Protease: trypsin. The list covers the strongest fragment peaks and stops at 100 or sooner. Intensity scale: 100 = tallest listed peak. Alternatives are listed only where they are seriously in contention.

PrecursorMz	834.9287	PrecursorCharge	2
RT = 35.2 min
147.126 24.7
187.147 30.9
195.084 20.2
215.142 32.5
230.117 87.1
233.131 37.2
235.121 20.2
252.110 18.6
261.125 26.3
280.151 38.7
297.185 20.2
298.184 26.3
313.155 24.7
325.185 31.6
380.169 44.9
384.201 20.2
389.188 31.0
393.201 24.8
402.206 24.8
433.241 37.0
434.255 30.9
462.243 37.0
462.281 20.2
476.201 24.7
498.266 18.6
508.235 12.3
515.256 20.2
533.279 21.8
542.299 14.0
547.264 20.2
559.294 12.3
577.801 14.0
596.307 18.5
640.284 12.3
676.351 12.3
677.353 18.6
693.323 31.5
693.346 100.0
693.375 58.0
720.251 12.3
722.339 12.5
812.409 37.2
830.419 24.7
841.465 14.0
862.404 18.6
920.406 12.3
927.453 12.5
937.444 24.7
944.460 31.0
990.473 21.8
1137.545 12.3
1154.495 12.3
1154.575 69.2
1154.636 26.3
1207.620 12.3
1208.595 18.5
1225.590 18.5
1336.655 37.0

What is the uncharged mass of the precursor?
Subtract 1.00728 from the m/z and multiply the result by 2: 1667.843 Da.

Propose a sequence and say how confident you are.
LTTQAPINHPYQSAK (prob. 99%)

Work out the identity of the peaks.
- a2, 187.147
- b2, 215.142
- internal-PIN, 325.185
- y4, 433.241
- internal-PINH, 462.243
- y10(2+), 577.801
- y5, 596.307
- y12(2+), 677.353
- y6, 693.346
- y7-H2O, 812.409
- y7, 830.419
- y8, 944.460
- y10, 1154.575
- y11-H2O, 1207.620
- y11-NH3, 1208.595
- y12-NH3, 1336.655

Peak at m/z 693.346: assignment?
The annotation at m/z 693.346 is y6, which stands for the last 6 residues (PYQSAK), charge 1+.